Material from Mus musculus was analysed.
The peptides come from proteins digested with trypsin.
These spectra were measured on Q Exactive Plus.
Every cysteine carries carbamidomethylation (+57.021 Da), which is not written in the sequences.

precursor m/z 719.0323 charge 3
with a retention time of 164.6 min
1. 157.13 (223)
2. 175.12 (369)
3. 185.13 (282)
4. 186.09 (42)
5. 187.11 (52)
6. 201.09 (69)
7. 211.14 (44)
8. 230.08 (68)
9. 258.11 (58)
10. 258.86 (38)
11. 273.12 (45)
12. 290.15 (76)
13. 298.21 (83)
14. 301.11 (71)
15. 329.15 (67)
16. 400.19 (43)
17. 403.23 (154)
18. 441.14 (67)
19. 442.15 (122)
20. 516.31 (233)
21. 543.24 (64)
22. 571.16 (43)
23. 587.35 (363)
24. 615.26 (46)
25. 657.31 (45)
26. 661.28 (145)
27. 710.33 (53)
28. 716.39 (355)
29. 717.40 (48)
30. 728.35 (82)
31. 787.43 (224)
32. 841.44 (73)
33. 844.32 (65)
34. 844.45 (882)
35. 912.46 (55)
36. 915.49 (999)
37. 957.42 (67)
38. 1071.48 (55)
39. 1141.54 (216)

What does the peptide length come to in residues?
The peptide has 21 residues.

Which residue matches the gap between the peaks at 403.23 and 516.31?
The observed gap, 113.08, agrees with the residue mass of leucine or isoleucine (L/I), 113.08.

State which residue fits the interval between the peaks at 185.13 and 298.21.
The distance between the peaks is 113.08, which fits the residue mass of leucine or isoleucine (L/I), 113.08.

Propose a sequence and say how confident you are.
ALIN(+0.98)ADELANDVAGAEALLDR - highly likely, 90%

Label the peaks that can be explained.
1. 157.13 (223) a(2)
2. 175.12 (369) y(1)
3. 185.13 (282) b(2)
4. 186.09 (42) int AN
5. 187.11 (52) ?
6. 201.09 (69) int AE
7. 211.14 (44) ?
8. 230.08 (68) int ND
9. 258.11 (58) int GAE
10. 258.86 (38) ?
11. 273.12 (45) y(2)-NH3
12. 290.15 (76) y(2)
13. 298.21 (83) b(3)
14. 301.11 (71) int AND
15. 329.15 (67) int NDV
16. 400.19 (43) ?
17. 403.23 (154) y(3)
18. 441.14 (67) ?
19. 442.15 (122) ?
20. 516.31 (233) y(4)
21. 543.24 (64) ?
22. 571.16 (43) ?
23. 587.35 (363) y(5)
24. 615.26 (46) ?
25. 657.31 (45) ?
26. 661.28 (145) ?
27. 710.33 (53) b(7)-H2O
28. 716.39 (355) y(6)
29. 717.40 (48) ?
30. 728.35 (82) b(7)
31. 787.43 (224) y(7)
32. 841.44 (73) b(8)
33. 844.32 (65) ?
34. 844.45 (882) y(8)
35. 912.46 (55) b(9)
36. 915.49 (999) y(9)
37. 957.42 (67) ?
38. 1071.48 (55) ?
39. 1141.54 (216) b(11)

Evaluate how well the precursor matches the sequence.
The m/z calculates to 719.0341, so the error is -2.5 ppm.